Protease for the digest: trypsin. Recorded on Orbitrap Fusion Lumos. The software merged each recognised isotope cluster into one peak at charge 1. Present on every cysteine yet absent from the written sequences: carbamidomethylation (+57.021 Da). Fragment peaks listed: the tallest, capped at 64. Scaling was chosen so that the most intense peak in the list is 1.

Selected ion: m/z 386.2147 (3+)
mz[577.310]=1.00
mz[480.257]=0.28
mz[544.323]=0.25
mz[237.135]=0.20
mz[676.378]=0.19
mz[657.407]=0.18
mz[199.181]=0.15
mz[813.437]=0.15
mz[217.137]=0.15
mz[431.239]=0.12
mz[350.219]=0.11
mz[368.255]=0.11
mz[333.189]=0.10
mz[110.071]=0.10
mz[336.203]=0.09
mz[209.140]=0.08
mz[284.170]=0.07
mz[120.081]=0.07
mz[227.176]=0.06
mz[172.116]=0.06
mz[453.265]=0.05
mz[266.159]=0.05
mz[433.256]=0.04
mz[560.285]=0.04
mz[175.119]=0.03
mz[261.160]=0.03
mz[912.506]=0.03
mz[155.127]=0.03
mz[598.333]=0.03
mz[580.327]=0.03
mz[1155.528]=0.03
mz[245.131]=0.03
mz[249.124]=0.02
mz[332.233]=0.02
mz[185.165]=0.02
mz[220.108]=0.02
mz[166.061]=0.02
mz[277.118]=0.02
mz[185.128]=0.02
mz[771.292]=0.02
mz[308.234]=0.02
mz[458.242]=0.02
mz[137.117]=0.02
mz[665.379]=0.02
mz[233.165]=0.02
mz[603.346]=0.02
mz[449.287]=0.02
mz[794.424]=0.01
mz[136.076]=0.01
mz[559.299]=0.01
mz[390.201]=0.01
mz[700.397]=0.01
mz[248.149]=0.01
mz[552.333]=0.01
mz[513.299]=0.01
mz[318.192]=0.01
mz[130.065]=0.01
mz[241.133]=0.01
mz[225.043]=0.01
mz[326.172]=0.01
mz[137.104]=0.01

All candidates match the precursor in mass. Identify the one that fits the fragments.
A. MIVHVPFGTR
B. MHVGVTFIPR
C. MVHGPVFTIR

Answer: A
How many b and y ions match? 11 for A, 2 for B and 3 for C.

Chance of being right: 99%
Fragment annotation: immonium H = 110.071, immonium F = 120.081, y1 = 175.119, int VH-CO = 209.140, a2 = 217.137, int VH = 237.135, b4++ = 241.133, b2 = 245.131, y3 = 333.189, int VHV = 336.203, int IVH = 350.219, int VHVP = 433.256, int IVHV = 449.287, y4 = 480.257, y9++ = 513.299, a5 = 552.333, y5-H2O = 559.299, y5-NH3 = 560.285, y5 = 577.310, b5 = 580.327, y6 = 676.378, y7 = 813.437, y8 = 912.506